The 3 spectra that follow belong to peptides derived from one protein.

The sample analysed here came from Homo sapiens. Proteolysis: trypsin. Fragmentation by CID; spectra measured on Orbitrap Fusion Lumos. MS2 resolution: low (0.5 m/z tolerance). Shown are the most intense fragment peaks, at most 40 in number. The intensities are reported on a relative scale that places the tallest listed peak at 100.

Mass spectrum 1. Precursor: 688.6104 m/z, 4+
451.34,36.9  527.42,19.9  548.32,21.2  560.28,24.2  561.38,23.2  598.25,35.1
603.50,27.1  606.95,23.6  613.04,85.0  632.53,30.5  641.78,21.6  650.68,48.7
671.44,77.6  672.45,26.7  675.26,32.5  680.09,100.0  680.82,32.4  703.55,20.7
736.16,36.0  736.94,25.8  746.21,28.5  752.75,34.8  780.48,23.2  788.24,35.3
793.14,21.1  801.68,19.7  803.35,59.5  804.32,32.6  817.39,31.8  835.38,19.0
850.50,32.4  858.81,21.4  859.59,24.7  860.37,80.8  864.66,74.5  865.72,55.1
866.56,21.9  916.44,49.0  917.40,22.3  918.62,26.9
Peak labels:
671.44  b7 2+
803.35  y6
916.44  y7
736.16  b8 2+ or b14 3+
804.32  y6 isotope
675.26  y5
918.62  b11 2+
780.48  b5
917.40  y7 isotope
641.78  y10 2+
793.14  b9 2+
527.42  y8 2+
Candidate: [TMTpro]-SLGSMK[TMTpro]EENNHLQEELER
Certainty: 99%

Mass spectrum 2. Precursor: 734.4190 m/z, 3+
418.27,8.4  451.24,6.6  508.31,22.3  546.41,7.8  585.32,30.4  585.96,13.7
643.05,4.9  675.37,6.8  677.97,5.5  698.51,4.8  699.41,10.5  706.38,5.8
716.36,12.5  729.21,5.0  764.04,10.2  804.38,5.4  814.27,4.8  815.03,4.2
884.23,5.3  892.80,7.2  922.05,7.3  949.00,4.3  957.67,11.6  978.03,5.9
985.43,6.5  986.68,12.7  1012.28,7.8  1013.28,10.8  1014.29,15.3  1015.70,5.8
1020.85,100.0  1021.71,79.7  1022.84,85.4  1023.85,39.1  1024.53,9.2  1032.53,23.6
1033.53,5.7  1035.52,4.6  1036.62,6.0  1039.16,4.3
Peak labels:
585.32  y7 2+
1032.53  b6
1014.29  b12 2+
957.67  b11 2+
699.41  y9 2+
764.04  y10 2+
418.27  b1
546.41  b2
922.05  b10 2+
675.37  b3
1033.53  b6 isotope
804.38  b4
643.05  y8 2+
Candidate: [TMTpro]-LQEELDK[TMTpro]YSQALR
Certainty: 99%

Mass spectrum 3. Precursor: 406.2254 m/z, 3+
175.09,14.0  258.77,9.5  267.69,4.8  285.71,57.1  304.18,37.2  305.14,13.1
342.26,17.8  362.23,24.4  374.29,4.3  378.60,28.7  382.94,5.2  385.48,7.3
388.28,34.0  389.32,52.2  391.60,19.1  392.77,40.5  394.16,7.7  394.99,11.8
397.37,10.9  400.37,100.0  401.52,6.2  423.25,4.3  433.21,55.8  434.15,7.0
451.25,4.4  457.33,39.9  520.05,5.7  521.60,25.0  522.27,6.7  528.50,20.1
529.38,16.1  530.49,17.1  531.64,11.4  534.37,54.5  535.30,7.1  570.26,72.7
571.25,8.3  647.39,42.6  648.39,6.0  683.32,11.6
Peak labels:
400.37  precursor-H2O 3+
570.26  y4
285.71  y4 2+
433.21  y3
534.37  b2
647.39  b3
392.77  b4 2+
457.33  b5 2+
304.18  y2
521.60  b6 2+
342.26  y5 2+
175.09  y1
683.32  y5
397.37  y6-H2O 2+
571.25  y4 isotope
535.30  b2 isotope
434.15  y3 isotope
648.39  b3 isotope
Candidate: [TMTpro]-TQLHEER
Certainty: 99%

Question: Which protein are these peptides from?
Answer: Thyroid receptor-interacting protein 11 (TRIP11, Q15643).